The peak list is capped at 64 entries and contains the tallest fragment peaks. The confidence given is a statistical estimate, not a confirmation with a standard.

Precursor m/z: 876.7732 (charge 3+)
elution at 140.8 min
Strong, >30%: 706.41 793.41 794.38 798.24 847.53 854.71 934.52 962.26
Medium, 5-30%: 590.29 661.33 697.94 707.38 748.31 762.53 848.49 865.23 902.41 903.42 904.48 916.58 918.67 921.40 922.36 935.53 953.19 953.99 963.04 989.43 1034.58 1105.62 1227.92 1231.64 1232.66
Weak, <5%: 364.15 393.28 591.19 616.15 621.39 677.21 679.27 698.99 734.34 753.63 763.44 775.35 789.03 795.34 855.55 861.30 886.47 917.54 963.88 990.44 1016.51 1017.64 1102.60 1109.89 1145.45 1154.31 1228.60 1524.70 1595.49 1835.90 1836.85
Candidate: [TMT6plex]-FEDLLSPAEYEALQSPSEAFR, 99%
Modified residues: a TMT 6/10/11-plex tag on the N-terminus | Elemental formula: C116[13C]4H179N26[15N]O39 | Precursor error: +0.7 ppm | Intensity explained: 84% | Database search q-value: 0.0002
Peak assignments: 393.28: y3+ | 621.39: b3+ | 697.94: b10++ | 706.41: y6+ | 707.38: y6+ 13C | 734.34: b4+ | 762.53: b11++ | 775.35: y7-H2O+ | 789.03: b12-H2O++ | 793.41: y7+ | 794.38: y7+ 13C | 798.24: b12++ | 847.53: b5+ | 848.49: b5+ 13C | 854.71: b13++ | 903.42: y8-H2O+ | 916.58: b6-H2O+ | 917.54: b6-H2O+ 13C | 918.67: b14++ | 921.40: y8+ | 922.36: y8+ 13C | 934.52: b6+ | 935.53: b6+ 13C | 953.19: b15-H2O++ | 962.26: b15++ | 1016.51: y9-H2O+ | 1034.58: y9+ | 1102.60: b8+ | 1105.62: y10+ | 1154.31: b19++ | 1227.92: b20++ | 1231.64: b9+ | 1232.66: b9+ 13C | 1835.90: b14+ | 1836.85: b14+ 13C

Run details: Taxonomy: Homo sapiens. Sample details: fraction: 2. Digestion was done with trypsin. Data were collected with CID fragmentation on Orbitrap Fusion Lumos. Expect fragment mass errors of up to 0.5 m/z.